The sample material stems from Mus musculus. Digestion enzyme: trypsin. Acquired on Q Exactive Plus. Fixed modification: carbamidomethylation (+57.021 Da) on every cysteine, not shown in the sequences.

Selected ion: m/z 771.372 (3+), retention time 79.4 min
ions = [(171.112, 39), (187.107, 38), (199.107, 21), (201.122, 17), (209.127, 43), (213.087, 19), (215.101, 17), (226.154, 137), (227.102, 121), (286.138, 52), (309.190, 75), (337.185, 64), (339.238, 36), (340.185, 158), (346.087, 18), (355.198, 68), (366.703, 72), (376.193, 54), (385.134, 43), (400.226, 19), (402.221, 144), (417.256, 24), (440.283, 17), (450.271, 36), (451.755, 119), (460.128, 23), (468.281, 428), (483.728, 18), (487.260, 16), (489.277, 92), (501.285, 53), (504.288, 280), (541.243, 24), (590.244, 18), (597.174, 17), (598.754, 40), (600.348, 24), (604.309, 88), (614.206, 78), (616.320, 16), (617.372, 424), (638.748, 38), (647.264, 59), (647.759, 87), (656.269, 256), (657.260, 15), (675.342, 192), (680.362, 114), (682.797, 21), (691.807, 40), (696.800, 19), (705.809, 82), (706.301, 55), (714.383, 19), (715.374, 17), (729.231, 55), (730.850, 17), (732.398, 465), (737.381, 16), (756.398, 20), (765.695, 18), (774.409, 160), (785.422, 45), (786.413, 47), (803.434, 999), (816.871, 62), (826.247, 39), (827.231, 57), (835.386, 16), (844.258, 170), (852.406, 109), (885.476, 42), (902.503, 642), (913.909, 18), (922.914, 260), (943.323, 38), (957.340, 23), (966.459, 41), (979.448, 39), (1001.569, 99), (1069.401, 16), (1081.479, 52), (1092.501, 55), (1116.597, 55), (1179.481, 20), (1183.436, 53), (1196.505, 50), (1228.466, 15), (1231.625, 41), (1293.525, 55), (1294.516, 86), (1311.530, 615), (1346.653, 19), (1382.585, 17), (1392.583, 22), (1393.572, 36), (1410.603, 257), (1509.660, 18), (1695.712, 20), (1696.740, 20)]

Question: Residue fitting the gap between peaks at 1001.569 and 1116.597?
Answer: A residue mass of 115.027, that of aspartate (D), matches the observed gap of 115.028.

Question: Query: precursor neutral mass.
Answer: Computed: 2311.094 Da. Method: (m/z − 1.00728) × 3.

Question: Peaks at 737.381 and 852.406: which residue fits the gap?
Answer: The two peaks differ by 115.025; this matches aspartate (D), residue mass 115.027.

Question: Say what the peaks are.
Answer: internal-VA at 171.112, internal-DV-CO at 187.107, internal-PE-CO at 199.107, internal-IS at 201.122, b(2)-NH3+ at 209.127, internal-PD at 213.087, internal-DV at 215.101, b(2)+ at 226.154, internal-PE at 227.102, internal-VAD at 286.138, y(5)++ at 309.190, b(3)-H2O+ at 337.185, internal-PEL at 340.185, internal-DDD at 346.087, b(3)+ at 355.198, y(6)++ at 366.703, internal-PDGD at 385.134, y(3)-NH3+ at 400.226, y(7)++ at 402.221, y(3)+ at 417.256, a(4)+ at 440.283, b(4)-H2O+ at 450.271, y(8)++ at 451.755, internal-DNDD at 460.128, b(4)+ at 468.281, b(9)++ at 483.728, y(4)-NH3+ at 487.260, y(9)++ at 501.285, y(4)+ at 504.288, b(10)++ at 541.243, b(11)-NH3++ at 590.244, b(11)++ at 598.754, y(5)-NH3+ at 600.348, internal-PDGDND at 614.206, y(11)++ at 616.320, y(5)+ at 617.372, b(12)-H2O++ at 647.264, b(12)-NH3++ at 647.759, b(12)++ at 656.269, b(6)+ at 680.362, b(13)-H2O++ at 696.800, b(13)++ at 705.809, y(6)-H2O+ at 714.383, y(6)-NH3+ at 715.374, y(13)++ at 730.850, y(6)+ at 732.398, b(7)+ at 737.381, p-NH3+++ at 765.695, y(7)-H2O+ at 785.422, y(7)-NH3+ at 786.413, y(7)+ at 803.434, y(15)++ at 816.871, b(8)-NH3+ at 835.386, b(8)+ at 852.406, y(8)-NH3+ at 885.476, y(8)+ at 902.503, y(17)-H2O++ at 913.909, y(17)++ at 922.914, b(9)+ at 966.459, y(18)++ at 979.448, y(9)+ at 1001.569, b(10)+ at 1081.479, y(20)++ at 1092.501, y(10)+ at 1116.597, b(11)-NH3+ at 1179.481, b(11)+ at 1196.505, y(11)+ at 1231.625, b(12)-H2O+ at 1293.525, b(12)-NH3+ at 1294.516, b(12)+ at 1311.530, y(12)+ at 1346.653, b(13)-H2O+ at 1392.583, b(13)-NH3+ at 1393.572, b(13)+ at 1410.603, b(14)+ at 1509.660

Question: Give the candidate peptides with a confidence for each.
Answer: {"KPELPDGDNDDDVVADISNRK": "secure"}

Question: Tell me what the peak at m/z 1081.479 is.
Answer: Identity of m/z 1081.479: b(10)+ - the first 10 residues (KPELPDGDND), charge 1+.

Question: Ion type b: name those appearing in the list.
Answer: b2, b3, b4, b6, b7, b8, b9, b10, b11, b12, b13 and b14.

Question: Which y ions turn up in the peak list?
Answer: y3, y4, y5, y6, y7, y8, y9, y10, y11, y12, y13, y15, y17, y18 and y20.

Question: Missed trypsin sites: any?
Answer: 1, namely after R20.